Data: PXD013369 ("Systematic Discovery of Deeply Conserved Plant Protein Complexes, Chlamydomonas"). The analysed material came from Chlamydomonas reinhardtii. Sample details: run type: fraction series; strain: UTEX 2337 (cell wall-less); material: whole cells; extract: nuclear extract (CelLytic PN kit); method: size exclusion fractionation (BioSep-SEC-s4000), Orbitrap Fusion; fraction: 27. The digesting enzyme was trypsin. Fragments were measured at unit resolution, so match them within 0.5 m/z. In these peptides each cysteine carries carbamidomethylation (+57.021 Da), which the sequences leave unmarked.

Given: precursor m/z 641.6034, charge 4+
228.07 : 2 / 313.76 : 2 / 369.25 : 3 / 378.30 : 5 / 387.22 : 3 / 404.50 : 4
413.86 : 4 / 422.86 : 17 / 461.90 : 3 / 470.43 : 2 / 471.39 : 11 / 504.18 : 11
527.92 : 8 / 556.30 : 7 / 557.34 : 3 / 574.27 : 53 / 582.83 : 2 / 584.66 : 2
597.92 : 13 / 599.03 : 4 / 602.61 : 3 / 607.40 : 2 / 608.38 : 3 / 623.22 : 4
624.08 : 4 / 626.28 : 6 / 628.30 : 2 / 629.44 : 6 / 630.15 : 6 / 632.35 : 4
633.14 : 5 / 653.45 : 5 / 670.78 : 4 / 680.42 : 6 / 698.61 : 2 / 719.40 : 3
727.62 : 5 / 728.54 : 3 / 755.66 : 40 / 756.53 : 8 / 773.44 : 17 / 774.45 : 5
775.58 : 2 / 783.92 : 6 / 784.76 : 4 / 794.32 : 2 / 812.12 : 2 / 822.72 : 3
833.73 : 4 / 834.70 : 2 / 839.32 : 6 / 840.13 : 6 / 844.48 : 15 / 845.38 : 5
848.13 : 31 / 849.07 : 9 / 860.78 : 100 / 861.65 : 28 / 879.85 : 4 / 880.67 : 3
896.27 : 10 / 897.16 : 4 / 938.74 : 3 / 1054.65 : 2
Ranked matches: {"RLAESSEAPLPLADVAYQHLLAAK": 0.90}
Mods: none
Elemental formula: C115H187N31O35
Calculated mass: 2562.3806 Da
Explained intensity: 55%
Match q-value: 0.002
Protein match: 6-phosphogluconate dehydrogenase (CHLRE_09g401997v5, A0A2K3DF25)
Residues: 215-238
Organism: Chlamydomonas reinhardtii
Order taken from the database: R1-E4, S5-E7, P11-K24
Labelled peaks: 422.86 = b8(2+), 470.43 = b4, 471.39 = b9(2+), 504.18 = y14(3+), 574.27 = y16(3+), 597.92 = y17(3+), 626.28 = b6-H2O, 755.66 = y14(2+), 773.44 = b7, 774.45 = b7 M+1, 844.48 = b8, 845.38 = b8 M+1, 860.78 = y16(2+), 896.27 = y17(2+), 1054.65 = b10